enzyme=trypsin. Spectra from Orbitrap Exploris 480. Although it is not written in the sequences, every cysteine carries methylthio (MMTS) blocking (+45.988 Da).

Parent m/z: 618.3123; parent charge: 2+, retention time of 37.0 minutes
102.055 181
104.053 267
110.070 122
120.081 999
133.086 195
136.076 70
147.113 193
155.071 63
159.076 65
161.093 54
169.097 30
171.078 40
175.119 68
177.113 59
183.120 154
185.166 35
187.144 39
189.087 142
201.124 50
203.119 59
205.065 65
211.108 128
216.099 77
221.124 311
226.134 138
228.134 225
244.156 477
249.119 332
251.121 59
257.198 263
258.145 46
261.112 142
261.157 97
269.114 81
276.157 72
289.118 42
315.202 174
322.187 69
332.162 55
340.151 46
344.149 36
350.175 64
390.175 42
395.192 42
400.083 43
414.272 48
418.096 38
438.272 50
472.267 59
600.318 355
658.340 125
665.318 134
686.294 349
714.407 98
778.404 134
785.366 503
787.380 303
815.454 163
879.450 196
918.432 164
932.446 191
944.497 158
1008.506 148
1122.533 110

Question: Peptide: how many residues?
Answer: Its length is 10 residues.

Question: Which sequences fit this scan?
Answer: LNETLEM[+15.9949]LEK
Probability correct: 99%

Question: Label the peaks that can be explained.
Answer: M immonium = 104.053; b2 = 228.134; y7 = 879.450; y1 = 147.113; E immonium = 102.055; y7-CH4SO = 815.454; y8-CH4SO = 944.497; y5 = 665.318; y6 = 778.404; b2-NH3 = 211.108; y9 = 1122.533; y6-CH4SO = 714.407; y2 = 276.157; y2-H2O = 258.145; b3-NH3 = 340.151

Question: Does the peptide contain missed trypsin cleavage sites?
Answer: It has none.